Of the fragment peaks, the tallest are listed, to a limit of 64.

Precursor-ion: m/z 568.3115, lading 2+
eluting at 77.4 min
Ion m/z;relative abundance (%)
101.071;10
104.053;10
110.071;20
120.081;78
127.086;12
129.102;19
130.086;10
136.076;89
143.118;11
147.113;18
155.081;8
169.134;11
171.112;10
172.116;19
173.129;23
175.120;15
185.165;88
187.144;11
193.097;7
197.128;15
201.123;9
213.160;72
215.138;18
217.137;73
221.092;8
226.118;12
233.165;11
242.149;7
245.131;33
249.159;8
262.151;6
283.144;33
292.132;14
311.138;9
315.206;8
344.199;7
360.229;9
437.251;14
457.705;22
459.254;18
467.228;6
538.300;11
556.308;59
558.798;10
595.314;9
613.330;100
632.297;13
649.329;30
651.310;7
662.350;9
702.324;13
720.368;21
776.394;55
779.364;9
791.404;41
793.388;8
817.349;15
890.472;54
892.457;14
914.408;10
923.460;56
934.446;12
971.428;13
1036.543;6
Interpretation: VLFYGPPGTGK
Match probability: 0.99
Also possible: none found
Modified residues: none
Formula: C55H82N12O14
Error: +1.0 ppm
Bonds covered: 7 of 10
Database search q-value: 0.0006
Precursor neutral mass: 1134.608 Da
Peptide ends: one end was not made by the enzyme
Residues the ladder does not order: P7-G10
Assignments: 147.113 = y1; 459.254 = y5; 556.308 = y6; 613.330 = y7; 776.394 = y8; 923.460 = y9; 1036.543 = y10; 213.160 = b2; 360.229 = b3; 129.102 = y1-H2O; 130.086 = y1-NH3; 538.300 = y6-H2O; 595.314 = y7-H2O; 185.165 = a2; 127.086 = int(GP-CO); 155.081 = int(GP); 193.097 = int(YG-CO); 221.092 = int(YG); 283.144 = int(FY-CO); 311.138 = int(FY); 120.081 = immonium F; 136.076 = immonium Y

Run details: Proteolysis: trypsin. Fragmented using HCD.